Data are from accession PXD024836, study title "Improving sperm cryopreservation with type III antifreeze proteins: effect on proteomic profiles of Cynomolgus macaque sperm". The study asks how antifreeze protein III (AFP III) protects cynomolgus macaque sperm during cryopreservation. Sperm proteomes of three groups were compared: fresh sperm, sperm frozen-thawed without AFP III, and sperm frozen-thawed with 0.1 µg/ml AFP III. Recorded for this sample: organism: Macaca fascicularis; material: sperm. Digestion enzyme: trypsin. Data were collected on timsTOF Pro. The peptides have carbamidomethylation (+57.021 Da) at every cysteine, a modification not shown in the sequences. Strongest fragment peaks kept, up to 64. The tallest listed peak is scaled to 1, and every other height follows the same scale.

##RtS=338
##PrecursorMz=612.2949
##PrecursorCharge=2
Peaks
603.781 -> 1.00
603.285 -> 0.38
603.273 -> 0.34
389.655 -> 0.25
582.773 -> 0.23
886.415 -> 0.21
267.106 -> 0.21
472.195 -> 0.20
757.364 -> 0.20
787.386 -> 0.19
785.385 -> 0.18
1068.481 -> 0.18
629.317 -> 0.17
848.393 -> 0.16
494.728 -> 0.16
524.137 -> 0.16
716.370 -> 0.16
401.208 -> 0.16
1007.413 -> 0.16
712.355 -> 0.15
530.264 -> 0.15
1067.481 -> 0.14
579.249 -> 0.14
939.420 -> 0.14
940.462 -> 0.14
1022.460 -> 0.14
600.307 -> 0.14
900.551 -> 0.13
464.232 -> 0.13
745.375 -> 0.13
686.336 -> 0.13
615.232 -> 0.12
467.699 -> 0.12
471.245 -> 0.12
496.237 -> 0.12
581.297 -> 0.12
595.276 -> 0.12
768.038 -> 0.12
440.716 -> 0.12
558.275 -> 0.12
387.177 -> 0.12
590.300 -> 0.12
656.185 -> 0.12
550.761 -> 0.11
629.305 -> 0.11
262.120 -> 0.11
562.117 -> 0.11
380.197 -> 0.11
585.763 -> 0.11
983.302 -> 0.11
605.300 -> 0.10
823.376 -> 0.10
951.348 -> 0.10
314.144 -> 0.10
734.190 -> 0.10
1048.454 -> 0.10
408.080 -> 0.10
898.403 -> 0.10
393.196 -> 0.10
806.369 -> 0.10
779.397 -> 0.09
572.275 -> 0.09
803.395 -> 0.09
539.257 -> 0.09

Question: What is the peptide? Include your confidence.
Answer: RQCLAQEYR (99%)

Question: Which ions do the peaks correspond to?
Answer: {"595.28": "y4", "779.40": "y6", "939.42": "y7", "1067.48": "y8", "558.28": "b4", "629.32": "b5", "757.36": "b6", "886.42": "b7", "603.29": "precursor-H2O 2+", "603.78": "precursor-NH3 2+", "1068.48": "y8 13C"}

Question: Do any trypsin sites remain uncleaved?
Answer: 1, C-terminal to R1.

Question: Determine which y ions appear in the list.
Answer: y4, y6, y7 and y8.

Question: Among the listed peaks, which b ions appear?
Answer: b4, b5, b6 and b7.